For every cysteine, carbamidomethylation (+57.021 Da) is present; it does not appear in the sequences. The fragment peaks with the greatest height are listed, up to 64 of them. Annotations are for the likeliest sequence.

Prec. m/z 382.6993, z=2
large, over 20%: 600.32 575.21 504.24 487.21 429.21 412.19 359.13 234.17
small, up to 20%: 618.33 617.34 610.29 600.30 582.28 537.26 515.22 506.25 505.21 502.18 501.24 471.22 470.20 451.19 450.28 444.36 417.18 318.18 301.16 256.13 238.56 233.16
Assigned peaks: {"y5": 504.24, "y6 +I": 617.34, "b3 +FIG": 318.18, "y5-NH3": 487.21, "y6-NH3": 600.30, "b4-H2O": 429.21, "a2": 233.16}
Best match: FIGENGK
Estimated confidence: 0.95
Precursor error: -3.1 ppm | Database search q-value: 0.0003 | Protein: Transketolase (CCNA_03735, A0A0H3CFS6) | Precursor neutral mass: 763.384 Da

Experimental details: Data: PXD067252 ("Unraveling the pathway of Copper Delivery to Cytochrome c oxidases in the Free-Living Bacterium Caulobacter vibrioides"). Source species: Caulobacter vibrioides NA1000. The sample was digested using trypsin. Instrument | timsTOF Pro.